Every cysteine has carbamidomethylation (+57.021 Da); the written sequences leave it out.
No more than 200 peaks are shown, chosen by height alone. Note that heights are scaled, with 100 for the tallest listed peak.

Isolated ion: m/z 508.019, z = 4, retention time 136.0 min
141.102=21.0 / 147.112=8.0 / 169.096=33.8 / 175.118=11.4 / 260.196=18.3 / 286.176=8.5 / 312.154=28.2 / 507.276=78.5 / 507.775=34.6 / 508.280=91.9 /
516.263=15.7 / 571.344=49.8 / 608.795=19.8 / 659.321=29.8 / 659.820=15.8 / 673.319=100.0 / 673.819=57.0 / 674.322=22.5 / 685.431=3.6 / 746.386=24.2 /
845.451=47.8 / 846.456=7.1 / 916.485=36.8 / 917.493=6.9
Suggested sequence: RMVEMLNRGEELPVDLK 90%
Theoretical neutral mass: 2028.0496 Da
Intensity explained: 43%
Bonds covered: 6 of 16
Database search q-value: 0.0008
Protein match: Fumarate hydratase class I (PP_0897, Q88PF3)
Fragment annotation: 147.112 is y1; 260.196 is y2; 286.176 is y5++; 312.154 is int. PVD; 516.263 is b4; 571.344 is y5; 608.795 is b10++; 673.319 is b11++; 673.819 is b11++ M+1; 674.322 is b11++ M+2

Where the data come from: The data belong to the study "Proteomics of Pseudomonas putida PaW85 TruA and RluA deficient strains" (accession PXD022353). Sample organism: Pseudomonas putida KT2440. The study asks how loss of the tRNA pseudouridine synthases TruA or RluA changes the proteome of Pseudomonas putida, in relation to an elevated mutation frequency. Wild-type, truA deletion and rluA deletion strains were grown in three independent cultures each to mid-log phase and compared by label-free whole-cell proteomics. Sample details: strain: PaW85 (KT2440 isogenic); material: whole cells; genotype: wild type; medium: M9 glucose + casamino acids; time: mid-log phase. The sample was digested using trypsin. The instrument used was LTQ Orbitrap XL.